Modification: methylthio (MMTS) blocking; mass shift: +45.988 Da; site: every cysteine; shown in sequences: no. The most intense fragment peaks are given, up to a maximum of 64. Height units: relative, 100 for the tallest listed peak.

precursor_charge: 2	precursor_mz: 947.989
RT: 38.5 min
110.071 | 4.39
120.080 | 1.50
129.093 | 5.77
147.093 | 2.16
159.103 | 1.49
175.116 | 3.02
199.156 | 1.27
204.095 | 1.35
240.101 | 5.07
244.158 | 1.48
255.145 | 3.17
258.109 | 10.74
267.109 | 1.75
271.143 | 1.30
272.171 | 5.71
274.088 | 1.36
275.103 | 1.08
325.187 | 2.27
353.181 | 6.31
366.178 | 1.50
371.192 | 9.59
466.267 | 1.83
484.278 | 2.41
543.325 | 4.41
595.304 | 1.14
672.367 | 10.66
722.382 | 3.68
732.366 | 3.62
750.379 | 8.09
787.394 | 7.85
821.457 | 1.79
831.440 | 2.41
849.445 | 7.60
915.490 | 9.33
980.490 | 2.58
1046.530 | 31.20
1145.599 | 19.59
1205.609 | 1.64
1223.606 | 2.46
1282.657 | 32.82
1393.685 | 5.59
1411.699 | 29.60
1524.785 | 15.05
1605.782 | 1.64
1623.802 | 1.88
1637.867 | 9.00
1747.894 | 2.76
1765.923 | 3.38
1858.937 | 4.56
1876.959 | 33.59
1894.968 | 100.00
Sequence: EQLIEHVMKDEASIPR (99%)
Mods: none; Calculated monoisotopic mass: 1893.9618 Da; Order not shown by the fragments: A12-I14, P15-R16
Interpreted peaks: immonium H (110.071); y2-NH3 (255.145); b2 (258.109); int EH (267.109); y2 (272.171); b3-H2O (353.181); int EHV (366.178); b3 (371.192); b4-H2O (466.267); b4 (484.278); y5 (543.325); b5-H2O (595.304); y6 (672.367); a6 (722.382); b6-H2O (732.366); b6 (750.379); y7 (787.394); a7 (821.457); b7-H2O (831.440); b7 (849.445); y8 (915.490); b8 (980.490); y9 (1046.530); y10 (1145.599); b10-H2O (1205.609); b10 (1223.606); y11 (1282.657); y12-H2O (1393.685); y12 (1411.699); y13 (1524.785); b14-H2O (1605.782); b14 (1623.802); y14 (1637.867); y15 (1765.923); precursor (1894.968)

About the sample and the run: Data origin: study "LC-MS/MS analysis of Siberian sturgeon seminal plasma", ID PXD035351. The sample originates from Acipenser baerii. Conditions of this sample: material: seminal plasma; treatment: LH-RH injection. The proteins had been digested by trypsin. Data were collected on Orbitrap Exploris 480.